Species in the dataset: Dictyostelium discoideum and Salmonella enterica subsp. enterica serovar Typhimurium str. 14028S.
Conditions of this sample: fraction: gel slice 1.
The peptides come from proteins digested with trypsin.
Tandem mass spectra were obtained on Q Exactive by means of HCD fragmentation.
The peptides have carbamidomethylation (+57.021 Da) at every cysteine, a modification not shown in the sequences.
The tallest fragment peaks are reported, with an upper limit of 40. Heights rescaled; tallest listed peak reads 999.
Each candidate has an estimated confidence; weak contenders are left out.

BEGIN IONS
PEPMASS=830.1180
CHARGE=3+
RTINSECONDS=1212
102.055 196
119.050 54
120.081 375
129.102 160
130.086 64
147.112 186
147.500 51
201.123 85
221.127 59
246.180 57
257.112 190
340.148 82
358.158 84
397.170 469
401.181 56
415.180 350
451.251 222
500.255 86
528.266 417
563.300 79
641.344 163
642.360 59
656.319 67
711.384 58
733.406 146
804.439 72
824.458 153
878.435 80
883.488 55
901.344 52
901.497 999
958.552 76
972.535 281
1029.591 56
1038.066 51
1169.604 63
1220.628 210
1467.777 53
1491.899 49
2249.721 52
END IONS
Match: [+27.9949]-VETGIIKPGM[+15.9949]VVTFAPAGLSTEVK, 90%
Chemical formula: C112H186N26O35S
Calculated mass: 2487.3295 Da
Share of listed intensity explained: 83%
Bonds covered: 14 of 23
Neutral mass: 2487.332 Da
Residues the ladder does not order: V1-E2, K7-V11, T13-F14, G18-L19, S20-E22
Fragment matches:
102.055 → immonium E
120.081 → immonium F
129.102 → y1-H2O+
130.086 → y1-NH3+
147.112 → y1+
201.123 → int. VT
246.180 → y2+
257.112 → b2+
340.148 → b3-H2O+
358.158 → b3+
397.170 → b4-H2O+
401.181 → int. PGM[+15.9949]V
415.180 → b4+
451.251 → y9++
528.266 → b5+
563.300 → y5+
641.344 → b6+
733.406 → y7+
804.439 → y8+
883.488 → y9-H2O+
901.497 → y9+
972.535 → y10+
1169.604 → b11+
1220.628 → y12+